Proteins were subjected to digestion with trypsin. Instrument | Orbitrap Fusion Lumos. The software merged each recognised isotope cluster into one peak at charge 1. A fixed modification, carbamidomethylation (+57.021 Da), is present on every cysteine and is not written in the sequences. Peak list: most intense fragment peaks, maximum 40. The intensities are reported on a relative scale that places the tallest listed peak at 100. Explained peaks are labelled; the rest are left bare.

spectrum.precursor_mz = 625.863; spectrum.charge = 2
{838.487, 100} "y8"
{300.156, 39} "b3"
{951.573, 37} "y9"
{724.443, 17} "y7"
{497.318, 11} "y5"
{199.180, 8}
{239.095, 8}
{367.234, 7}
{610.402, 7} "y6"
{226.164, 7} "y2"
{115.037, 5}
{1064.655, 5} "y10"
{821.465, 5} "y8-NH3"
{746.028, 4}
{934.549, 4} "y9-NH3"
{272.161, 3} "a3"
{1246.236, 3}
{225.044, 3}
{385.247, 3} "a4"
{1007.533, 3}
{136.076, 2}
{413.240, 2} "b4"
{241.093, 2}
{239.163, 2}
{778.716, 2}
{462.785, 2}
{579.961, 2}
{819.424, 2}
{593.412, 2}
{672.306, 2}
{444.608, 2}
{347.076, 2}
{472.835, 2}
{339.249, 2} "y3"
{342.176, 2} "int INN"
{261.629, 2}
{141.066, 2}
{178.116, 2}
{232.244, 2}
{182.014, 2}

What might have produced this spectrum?
ADLINNLGTIAK(+8) (confident)

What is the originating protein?
Heat shock protein HSP 90-alpha A2 (HSP90AA2P, Q14568), residues 101 to 112 (other genes whose proteins hold it: 3).

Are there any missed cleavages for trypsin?
Count: 0.

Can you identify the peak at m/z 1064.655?
The annotation at m/z 1064.655 is y10, which stands for the last 10 residues (LINNLGTIAK), charge 1+.

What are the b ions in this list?
b3 and b4.